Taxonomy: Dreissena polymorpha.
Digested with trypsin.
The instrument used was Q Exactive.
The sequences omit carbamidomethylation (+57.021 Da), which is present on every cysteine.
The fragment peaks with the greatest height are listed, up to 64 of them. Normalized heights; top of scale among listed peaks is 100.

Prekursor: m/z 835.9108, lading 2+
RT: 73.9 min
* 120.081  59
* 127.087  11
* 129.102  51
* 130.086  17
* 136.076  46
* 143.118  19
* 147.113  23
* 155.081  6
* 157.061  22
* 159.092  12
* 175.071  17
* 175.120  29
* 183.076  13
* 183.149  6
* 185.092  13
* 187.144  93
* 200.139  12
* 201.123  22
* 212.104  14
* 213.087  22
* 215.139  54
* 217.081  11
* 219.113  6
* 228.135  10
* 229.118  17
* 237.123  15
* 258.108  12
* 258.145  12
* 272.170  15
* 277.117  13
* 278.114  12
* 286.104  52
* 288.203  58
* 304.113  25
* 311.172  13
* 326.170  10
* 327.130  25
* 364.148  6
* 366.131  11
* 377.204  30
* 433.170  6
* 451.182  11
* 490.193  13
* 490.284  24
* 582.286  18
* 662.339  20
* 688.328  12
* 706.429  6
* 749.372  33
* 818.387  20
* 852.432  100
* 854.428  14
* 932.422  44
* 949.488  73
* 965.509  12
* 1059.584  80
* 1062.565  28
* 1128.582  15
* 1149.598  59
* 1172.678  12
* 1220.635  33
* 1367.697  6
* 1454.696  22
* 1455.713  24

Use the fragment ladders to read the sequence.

The 2+ precursor ion, m/z 835.9108, has neutral mass 1669.807 Da.

y-ion series, C-terminus onward, starting at 19.018 (water plus a proton):
y1 147.113: +128.095 = K
y3 377.204: +230.091 = possibly E + T, or M + V
y4 490.284: +113.080 = L/I
y6 662.339: +172.055 = possibly D + G
y7 749.372: +87.033 = S
y9 949.488: +200.116 = possibly L/I + S, or T + V
y10 1062.565: +113.077 = L/I
y11 1149.598: +87.033 = S
y12 1220.635: +71.037 = A
y13 1367.697: +147.062 = F
Subtracting the last y ion from MH+: 303.12 = possibly M(+15.99) + R

Starting from a proton (1.007), the b series reads from the N-terminus:
b2 175.071: +174.064 = perhaps S + S
b3 304.113: +129.042 = E
b4 451.182: +147.069 = F

From these steps alone: [gap 174.064]EFASL[gap 200.116]S[gap 172.055]L[gap 230.091]K. L is written for L/I.

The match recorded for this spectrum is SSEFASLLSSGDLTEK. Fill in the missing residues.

SS weighs 174.064, for the gap of 174.064.
LS weighs 200.116, for the gap of 200.116.
GD weighs 172.048, for the gap of 172.055.
TE weighs 230.090, for the gap of 230.091.
The peptide's calculated mass is 1669.805 Da.

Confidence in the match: 0.99
Peak annotations: 949.488: y9, 120.081: imm F, 1149.598: y11, 286.104: b3-18, 129.102: y1-18, 1220.635: y12, 749.372: y7, 377.204: y3, 1062.565: y10, 304.113: b3, 490.284: y4, 147.113: y1, 157.061: b2-18, 818.387: y8-18, 662.339: y6, 175.071: b2, 130.086: y1-17, 258.145: y2-18, 451.182: b4, 1367.697: y13, 364.148: internal SEF, 433.170: b4-18